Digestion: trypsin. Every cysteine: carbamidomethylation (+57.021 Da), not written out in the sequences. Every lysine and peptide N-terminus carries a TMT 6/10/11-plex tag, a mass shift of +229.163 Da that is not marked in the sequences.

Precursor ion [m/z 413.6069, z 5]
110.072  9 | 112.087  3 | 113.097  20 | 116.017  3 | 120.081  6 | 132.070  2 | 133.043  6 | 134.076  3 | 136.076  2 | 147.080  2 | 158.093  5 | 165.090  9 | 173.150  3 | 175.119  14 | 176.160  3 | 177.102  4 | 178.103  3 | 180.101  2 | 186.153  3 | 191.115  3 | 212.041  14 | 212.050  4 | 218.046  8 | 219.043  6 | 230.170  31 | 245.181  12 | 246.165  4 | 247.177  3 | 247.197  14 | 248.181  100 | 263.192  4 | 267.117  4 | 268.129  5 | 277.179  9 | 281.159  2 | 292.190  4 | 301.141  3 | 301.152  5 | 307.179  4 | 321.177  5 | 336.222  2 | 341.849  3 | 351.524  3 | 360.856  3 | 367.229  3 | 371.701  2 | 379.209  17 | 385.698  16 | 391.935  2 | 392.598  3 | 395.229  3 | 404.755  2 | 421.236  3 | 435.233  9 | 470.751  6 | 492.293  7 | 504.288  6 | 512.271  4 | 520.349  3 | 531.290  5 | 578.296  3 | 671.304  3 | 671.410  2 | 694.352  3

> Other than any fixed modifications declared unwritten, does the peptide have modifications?
No, there is none to report.

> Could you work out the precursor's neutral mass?
(m/z − 1.00728) × 5 = 2062.998 Da.

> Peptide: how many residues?
Residue count: 16.

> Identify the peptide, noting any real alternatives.
HHHEVATGGQCELGFR - very strong, 99%

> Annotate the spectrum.
110.07 (H immonium), 112.09 (R-NH3 immonium), 120.08 (F immonium), 133.04 (C(cam) immonium), 158.09 (y1-NH3), 175.12 (y1), 230.17 (intact tag), 321.18 (b3^2+), 367.23 (b1), 379.21 (y3), 385.70 (b4^2+), 435.23 (b5^2+), 470.75 (b6^2+), 492.29 (y4), 504.29 (b2), 512.27 (b7-H2O^2+), 578.30 (b9^2+)